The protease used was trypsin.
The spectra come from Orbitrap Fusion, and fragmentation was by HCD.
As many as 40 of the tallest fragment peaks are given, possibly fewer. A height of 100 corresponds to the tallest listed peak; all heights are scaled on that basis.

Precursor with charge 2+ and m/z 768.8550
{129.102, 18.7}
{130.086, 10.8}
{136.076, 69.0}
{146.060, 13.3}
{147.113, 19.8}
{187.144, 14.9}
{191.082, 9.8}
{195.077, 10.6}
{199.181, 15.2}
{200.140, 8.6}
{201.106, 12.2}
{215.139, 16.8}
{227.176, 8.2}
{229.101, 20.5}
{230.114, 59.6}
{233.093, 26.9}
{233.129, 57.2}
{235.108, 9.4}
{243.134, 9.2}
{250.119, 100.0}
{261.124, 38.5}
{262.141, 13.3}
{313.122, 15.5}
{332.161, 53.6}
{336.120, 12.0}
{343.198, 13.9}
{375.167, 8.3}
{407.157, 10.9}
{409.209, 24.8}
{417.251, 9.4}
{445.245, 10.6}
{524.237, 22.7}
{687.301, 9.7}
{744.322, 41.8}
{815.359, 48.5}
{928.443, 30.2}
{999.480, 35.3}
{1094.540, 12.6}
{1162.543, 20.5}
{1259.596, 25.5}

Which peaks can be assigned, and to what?
147.113 y1 +K | 262.141 y2 +D | 409.209 y3 +F | 524.237 y4 +D | 687.301 y5 +Y | 744.322 y6 +G | 815.359 y7 +A | 928.443 y8 +L | 999.480 y9 +A | 1162.543 y10 +Y | 1259.596 y11 +P | 375.167 b3 +NYP | 129.102 y1-H2O | 130.086 y1-NH3 | 250.119 a2 | 233.129 YP-CO internal | 235.108 YA internal | 261.124 YP internal | 332.161 PYA internal | 336.120 GYD internal | 407.157 AGYD internal | 445.245 PYAL internal | 136.076 Imm-Y

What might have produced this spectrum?
NYPYALAGYDFDK
Confidence: secure, 99%

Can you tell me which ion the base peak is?
m/z 250.119 is assigned as a2, that is, the first 2 residues (NY), charge 1+, minus CO.

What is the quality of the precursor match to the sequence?
Error +1.4 ppm vs. calculated m/z 768.8539.